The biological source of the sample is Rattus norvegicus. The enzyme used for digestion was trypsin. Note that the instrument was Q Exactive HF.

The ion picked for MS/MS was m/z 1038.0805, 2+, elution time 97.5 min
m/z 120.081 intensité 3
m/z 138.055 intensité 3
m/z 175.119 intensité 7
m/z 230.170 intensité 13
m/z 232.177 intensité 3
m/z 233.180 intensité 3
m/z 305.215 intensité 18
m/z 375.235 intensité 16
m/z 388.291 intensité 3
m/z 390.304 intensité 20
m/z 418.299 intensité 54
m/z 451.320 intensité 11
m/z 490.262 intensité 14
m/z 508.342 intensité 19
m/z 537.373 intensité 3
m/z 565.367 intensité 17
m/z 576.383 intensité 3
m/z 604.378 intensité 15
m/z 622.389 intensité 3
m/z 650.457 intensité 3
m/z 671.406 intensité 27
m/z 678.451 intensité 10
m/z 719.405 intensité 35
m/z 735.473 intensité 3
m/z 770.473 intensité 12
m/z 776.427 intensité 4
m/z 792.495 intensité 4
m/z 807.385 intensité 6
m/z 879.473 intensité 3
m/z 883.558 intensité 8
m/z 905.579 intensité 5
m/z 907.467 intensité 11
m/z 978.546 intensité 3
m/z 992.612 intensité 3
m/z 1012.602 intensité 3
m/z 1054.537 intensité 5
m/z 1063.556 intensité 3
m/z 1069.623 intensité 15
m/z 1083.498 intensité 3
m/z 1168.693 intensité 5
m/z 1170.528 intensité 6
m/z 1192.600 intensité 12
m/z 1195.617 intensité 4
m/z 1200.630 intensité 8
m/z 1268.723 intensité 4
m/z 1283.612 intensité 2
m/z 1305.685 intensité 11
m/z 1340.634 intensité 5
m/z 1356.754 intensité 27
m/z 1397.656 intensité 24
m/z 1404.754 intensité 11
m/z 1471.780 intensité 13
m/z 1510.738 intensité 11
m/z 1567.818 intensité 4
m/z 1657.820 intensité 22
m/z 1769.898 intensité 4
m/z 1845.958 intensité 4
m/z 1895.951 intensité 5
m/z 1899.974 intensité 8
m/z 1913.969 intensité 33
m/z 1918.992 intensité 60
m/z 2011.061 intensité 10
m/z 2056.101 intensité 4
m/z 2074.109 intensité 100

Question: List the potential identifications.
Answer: (tmtpro)-IWN(deam)GMVGELVYGK(tmtpro) - confident

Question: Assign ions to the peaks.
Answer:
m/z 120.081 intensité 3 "n/a"
m/z 138.055 intensité 3 "n/a"
m/z 175.119 intensité 7 "n/a"
m/z 230.170 intensité 13 "n/a"
m/z 232.177 intensité 3 "n/a"
m/z 233.180 intensité 3 "n/a"
m/z 305.215 intensité 18 "cleaved tag"
m/z 375.235 intensité 16 "n/a"
m/z 388.291 intensité 3 "n/a"
m/z 390.304 intensité 20 "a1"
m/z 418.299 intensité 54 "b1"
m/z 451.320 intensité 11 "y1"
m/z 490.262 intensité 14 "n/a"
m/z 508.342 intensité 19 "y2"
m/z 537.373 intensité 3 "n/a"
m/z 565.367 intensité 17 "n/a"
m/z 576.383 intensité 3 "a2"
m/z 604.378 intensité 15 "b2"
m/z 622.389 intensité 3 "n/a"
m/z 650.457 intensité 3 "n/a"
m/z 671.406 intensité 27 "y3"
m/z 678.451 intensité 10 "n/a"
m/z 719.405 intensité 35 "b3"
m/z 735.473 intensité 3 "n/a"
m/z 770.473 intensité 12 "y4"
m/z 776.427 intensité 4 "b4"
m/z 792.495 intensité 4 "n/a"
m/z 807.385 intensité 6 "n/a"
m/z 879.473 intensité 3 "a5"
m/z 883.558 intensité 8 "y5"
m/z 905.579 intensité 5 "n/a"
m/z 907.467 intensité 11 "b5"
m/z 978.546 intensité 3 "n/a"
m/z 992.612 intensité 3 "n/a"
m/z 1012.602 intensité 3 "y6"
m/z 1054.537 intensité 5 "n/a"
m/z 1063.556 intensité 3 "b7"
m/z 1069.623 intensité 15 "y7"
m/z 1083.498 intensité 3 "n/a"
m/z 1168.693 intensité 5 "y8"
m/z 1170.528 intensité 6 "n/a"
m/z 1192.600 intensité 12 "b8"
m/z 1195.617 intensité 4 "n/a"
m/z 1200.630 intensité 8 "n/a"
m/z 1268.723 intensité 4 "n/a"
m/z 1283.612 intensité 2 "n/a"
m/z 1305.685 intensité 11 "b9"
m/z 1340.634 intensité 5 "n/a"
m/z 1356.754 intensité 27 "y10"
m/z 1397.656 intensité 24 "n/a"
m/z 1404.754 intensité 11 "b10"
m/z 1471.780 intensité 13 "y11"
m/z 1510.738 intensité 11 "n/a"
m/z 1567.818 intensité 4 "b11"
m/z 1657.820 intensité 22 "n/a"
m/z 1769.898 intensité 4 "n/a"
m/z 1845.958 intensité 4 "n/a"
m/z 1895.951 intensité 5 "n/a"
m/z 1899.974 intensité 8 "n/a"
m/z 1913.969 intensité 33 "n/a"
m/z 1918.992 intensité 60 "n/a"
m/z 2011.061 intensité 10 "n/a"
m/z 2056.101 intensité 4 "n/a"
m/z 2074.109 intensité 100 "n/a"

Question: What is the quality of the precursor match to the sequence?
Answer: Error in ppm: +2.2 (calculated m/z 1038.0782).